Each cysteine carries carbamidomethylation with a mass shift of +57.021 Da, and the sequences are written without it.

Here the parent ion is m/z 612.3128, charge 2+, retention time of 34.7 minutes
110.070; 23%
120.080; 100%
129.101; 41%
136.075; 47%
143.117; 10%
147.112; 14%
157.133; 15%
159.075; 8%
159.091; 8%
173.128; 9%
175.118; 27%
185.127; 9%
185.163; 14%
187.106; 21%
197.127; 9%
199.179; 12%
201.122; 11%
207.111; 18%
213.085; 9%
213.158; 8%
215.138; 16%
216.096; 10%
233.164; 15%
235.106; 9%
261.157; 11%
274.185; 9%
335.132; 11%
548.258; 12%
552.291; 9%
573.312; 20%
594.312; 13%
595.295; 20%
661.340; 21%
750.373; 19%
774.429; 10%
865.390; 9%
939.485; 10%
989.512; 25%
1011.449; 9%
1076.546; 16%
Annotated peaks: immonium F (120.080) | y1 (175.118) | a2 (207.111) | internal-GGT (216.096) | b2 (235.106) | y4 (548.258) | y5 (661.340) | y6 (774.429) | y9 (989.512) | y10 (1076.546)
Call: FSGGTILNQMR
Est. probability: 99%
Not ruled out: none found
Chemical formula: C52H86N16O16S | Error: -1.5 ppm | Intensity explained: 36% | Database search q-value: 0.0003 | Neutral mass: 1222.611 Da | Order not fixed by the main ion series: G3-T5, N8-M10

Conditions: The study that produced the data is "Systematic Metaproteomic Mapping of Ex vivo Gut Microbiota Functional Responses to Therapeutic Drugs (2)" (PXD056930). Sample details: organism: human gut metagenome; material: feces (ex vivo cultured gut microbiota). The proteins were cleaved with trypsin. Setup: Orbitrap Exploris 480, HCD.